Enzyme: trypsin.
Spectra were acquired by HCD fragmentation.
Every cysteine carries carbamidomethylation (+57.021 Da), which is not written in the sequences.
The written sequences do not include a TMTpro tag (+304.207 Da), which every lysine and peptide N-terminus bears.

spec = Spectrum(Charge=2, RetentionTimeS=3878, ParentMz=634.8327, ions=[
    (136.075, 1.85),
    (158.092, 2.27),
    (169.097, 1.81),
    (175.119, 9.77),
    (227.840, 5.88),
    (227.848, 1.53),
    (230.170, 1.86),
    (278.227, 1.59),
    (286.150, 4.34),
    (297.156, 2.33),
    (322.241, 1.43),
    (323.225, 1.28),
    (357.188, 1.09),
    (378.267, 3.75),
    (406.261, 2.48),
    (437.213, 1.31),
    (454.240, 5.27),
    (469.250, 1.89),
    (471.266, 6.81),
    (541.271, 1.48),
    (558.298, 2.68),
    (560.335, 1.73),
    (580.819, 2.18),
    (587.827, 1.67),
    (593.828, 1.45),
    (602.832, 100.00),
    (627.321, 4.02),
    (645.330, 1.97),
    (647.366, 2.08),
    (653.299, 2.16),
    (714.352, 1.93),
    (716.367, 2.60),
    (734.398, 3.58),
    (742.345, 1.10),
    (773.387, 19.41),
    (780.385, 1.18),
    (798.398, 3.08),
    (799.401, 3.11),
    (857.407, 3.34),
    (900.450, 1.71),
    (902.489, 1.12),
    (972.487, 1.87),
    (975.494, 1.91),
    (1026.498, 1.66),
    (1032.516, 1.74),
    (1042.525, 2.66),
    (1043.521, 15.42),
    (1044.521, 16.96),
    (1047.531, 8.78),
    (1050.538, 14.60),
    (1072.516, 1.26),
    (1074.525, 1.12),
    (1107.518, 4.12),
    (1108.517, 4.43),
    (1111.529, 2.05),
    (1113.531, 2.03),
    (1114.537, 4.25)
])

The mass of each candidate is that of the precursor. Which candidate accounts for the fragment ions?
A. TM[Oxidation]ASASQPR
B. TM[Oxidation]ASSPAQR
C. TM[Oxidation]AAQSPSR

B

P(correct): 0.99
Fragment matches:
  158.092 y1-NH3
  175.119 y1
  286.150 y2-NH3
  357.188 y3-NH3
  378.267 a1
  406.261 b1
  454.240 y4-NH3
  471.266 y4
  541.271 y5-NH3
  558.298 y5
  560.335 b3-CH4SO
  602.832 prec-CH4SO++
  627.321 y6-H2O
  645.330 y6
  647.366 b4-CH4SO
  716.367 y7
  734.398 b5-CH4SO
  780.385 b5-H2O
  798.398 b5
  799.401 y8-CH4SO
  902.489 b7-CH4SO